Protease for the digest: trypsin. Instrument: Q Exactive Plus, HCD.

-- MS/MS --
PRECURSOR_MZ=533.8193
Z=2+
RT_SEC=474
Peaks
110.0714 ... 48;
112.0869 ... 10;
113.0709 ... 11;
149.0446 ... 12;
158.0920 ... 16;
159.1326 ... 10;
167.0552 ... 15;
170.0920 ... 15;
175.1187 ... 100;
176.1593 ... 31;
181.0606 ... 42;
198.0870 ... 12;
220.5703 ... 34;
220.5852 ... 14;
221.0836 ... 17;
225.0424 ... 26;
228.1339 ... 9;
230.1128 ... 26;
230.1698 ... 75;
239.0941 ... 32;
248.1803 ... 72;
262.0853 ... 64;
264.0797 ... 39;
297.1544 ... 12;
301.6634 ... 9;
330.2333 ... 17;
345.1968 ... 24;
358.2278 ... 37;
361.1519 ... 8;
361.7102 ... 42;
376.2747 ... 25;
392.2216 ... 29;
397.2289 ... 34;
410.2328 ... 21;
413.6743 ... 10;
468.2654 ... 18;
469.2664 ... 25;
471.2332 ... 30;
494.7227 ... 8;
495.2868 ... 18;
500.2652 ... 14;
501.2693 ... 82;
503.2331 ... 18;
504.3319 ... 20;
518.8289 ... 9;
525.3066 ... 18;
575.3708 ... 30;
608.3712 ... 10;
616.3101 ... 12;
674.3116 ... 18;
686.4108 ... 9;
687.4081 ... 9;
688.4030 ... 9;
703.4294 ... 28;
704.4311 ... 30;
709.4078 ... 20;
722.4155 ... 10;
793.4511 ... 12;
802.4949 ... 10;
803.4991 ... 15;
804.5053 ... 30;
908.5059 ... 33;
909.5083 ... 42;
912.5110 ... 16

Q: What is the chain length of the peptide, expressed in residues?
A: Number of residues: 7.

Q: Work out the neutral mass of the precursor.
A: That works out to 1065.624 Da: (m/z − 1.00728) × 2.

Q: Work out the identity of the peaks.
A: 175.1187 is y1 +R, 709.4078 is y6, 358.2278 is b1 +[TMT6plex]-Q, 495.2868 is b2 +H, 608.3712 is b3 +I, 722.4155 is b4 +N, 361.7102 is b4++, 793.4511 is b5 +A, 397.2289 is b5++, 158.0920 is y1-NH3, 330.2333 is a1, 525.3066 is p-NH3++, 110.0714 is imm(H), 112.0869 is imm(R-NH3), 230.1698 is tag ion

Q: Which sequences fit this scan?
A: [TMT6plex]-QHINAVR (prob. 98%)

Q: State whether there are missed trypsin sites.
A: It has none.